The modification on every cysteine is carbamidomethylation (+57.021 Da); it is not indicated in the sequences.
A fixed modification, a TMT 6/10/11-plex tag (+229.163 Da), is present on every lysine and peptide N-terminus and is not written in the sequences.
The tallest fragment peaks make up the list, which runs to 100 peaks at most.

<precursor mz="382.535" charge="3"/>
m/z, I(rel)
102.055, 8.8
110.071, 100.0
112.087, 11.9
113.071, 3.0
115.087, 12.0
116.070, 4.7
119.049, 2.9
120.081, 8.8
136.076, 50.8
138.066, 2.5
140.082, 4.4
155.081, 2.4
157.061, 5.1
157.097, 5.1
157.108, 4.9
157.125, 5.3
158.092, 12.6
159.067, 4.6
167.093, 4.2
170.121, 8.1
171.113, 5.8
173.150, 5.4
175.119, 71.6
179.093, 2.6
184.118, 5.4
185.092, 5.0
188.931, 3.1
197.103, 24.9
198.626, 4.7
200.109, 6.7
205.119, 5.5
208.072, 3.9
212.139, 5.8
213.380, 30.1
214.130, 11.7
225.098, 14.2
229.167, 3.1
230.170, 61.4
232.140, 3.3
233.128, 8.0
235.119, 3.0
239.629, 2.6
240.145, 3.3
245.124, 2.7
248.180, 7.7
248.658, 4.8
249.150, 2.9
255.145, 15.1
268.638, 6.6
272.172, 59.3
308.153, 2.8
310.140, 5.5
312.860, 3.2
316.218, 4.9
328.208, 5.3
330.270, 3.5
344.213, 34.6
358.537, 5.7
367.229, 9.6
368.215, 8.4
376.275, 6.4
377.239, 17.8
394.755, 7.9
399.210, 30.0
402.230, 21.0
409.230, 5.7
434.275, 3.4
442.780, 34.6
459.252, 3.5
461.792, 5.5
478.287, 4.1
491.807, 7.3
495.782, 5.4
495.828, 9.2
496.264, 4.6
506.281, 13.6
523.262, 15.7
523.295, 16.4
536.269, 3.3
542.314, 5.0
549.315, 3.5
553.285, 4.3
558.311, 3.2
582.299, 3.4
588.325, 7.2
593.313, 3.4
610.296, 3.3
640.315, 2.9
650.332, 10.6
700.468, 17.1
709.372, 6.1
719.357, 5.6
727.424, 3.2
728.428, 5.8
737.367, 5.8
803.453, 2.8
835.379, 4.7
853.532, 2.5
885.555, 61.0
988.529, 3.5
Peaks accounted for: y1 = 175.119, y2 = 272.172, y3 = 409.230, y3^2 = 205.119, y4 = 496.264, y5 = 553.285, y6 = 640.315, b1 = 377.239, b2 = 506.281, b3 = 593.313, b4 = 650.332, b5 = 737.367, y1-H2O = 157.108, y1-NH3 = 158.092, y2-NH3 = 255.145, y4-H2O^2 = 239.629, b5-H2O = 719.357, a2 = 478.287, a5 = 709.372, immonium E = 102.055, immonium H = 110.071, immonium R-NH3 = 112.087, immonium F = 120.081, tag ion = 230.170
Proposed sequence: FESGSHPR (prob. 99%)
Mods: only the fixed ones
Molecular formula: C47[13C]4H77N14[15N]O15
Monoisotopic mass: 1144.5828 Da
Bonds covered: 7 of 7
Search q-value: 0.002
Source protein: Guanylate cyclase soluble subunit alpha-2 (GUCY1A2, P33402)
Location: 647-654
Organism: Homo sapiens
Observed mass: 1144.583 Da
Order not shown by the fragments: none

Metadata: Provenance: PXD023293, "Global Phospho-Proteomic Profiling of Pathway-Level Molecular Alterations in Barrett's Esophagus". Organism of origin: Homo sapiens. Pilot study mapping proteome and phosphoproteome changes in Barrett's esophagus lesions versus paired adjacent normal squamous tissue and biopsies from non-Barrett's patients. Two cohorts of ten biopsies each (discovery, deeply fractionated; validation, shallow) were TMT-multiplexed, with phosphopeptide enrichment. Sample conditions: material: esophageal biopsy; multiplexed: Barrett's esophagus, paired adjacent normal and non-Barrett's control biopsies. For digestion, trypsin was used. Instrument = Q Exactive HF-X. Fragments with a clear isotope pattern were recalculated as singly charged ions.